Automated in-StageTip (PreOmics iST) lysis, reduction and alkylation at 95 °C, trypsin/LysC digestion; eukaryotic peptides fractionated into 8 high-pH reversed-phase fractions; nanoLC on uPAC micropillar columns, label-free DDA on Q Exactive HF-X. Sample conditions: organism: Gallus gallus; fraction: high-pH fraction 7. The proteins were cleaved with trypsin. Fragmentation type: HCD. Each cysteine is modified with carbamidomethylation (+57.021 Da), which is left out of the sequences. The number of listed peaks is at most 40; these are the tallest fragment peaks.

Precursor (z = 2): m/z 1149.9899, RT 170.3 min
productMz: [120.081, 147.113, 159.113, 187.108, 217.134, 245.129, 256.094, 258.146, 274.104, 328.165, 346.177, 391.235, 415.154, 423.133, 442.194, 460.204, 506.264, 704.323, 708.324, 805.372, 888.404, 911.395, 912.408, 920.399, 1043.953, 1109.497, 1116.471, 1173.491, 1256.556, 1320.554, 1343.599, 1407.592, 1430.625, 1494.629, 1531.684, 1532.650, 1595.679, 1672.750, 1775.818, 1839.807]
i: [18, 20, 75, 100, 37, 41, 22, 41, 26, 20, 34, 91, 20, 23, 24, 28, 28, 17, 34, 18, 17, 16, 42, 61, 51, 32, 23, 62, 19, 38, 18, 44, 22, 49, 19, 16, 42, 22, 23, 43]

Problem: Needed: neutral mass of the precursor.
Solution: Take the m/z, subtract 1.00728, multiply what remains by 2, and you get 2297.965 Da.

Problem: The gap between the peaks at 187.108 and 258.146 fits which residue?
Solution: They sit 71.038 apart, and that matches alanine (A) (residue mass 71.037).

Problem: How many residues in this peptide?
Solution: Peptide length = 22 residues.

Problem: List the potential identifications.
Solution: SVASDPFTSSFGGM[Oxidation]GFSDDPFK (90%)

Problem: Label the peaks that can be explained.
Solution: 120.08 is imm. F, 147.11 is y1, 159.11 is a2, 187.11 is b2, 217.13 is int(PF-CO), 245.13 is int(PF), 256.09 is int(ASD-H2O), 258.15 is b3, 274.10 is int(ASD), 328.17 is int(PFT-H2O), 346.18 is int(PFT), 391.24 is y3, 442.19 is b5-H2O, 460.20 is b5, 506.26 is y4, 704.32 is b7, 708.32 is y6, 805.37 is b8, 888.40 is y17-CH4SO²⁺, 911.40 is y17-H2O²⁺, 912.41 is y8, 920.40 is y17²⁺, 1109.50 is y11-CH4SO, 1116.47 is y10, 1173.49 is y11, 1256.56 is y12-CH4SO, 1320.55 is y12, 1343.60 is y13-CH4SO, 1407.59 is y13, 1430.63 is y14-CH4SO, 1494.63 is y14, 1531.68 is y15-CH4SO, 1595.68 is y15, 1839.81 is y17

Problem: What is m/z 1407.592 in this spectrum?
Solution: You are looking at y13 at m/z 1407.592, which corresponds to the last 13 residues (SFGGMGFSDDPFK), charge 1+.

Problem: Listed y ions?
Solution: y1, y3, y4, y6, y8, y10, y11, y12, y13, y14, y15 and y17.

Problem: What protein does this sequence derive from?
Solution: Epidermal growth factor receptor substrate 15-like 1 (EPS15L1, A0A8V1AID8, Gallus gallus), residues 751 to 772.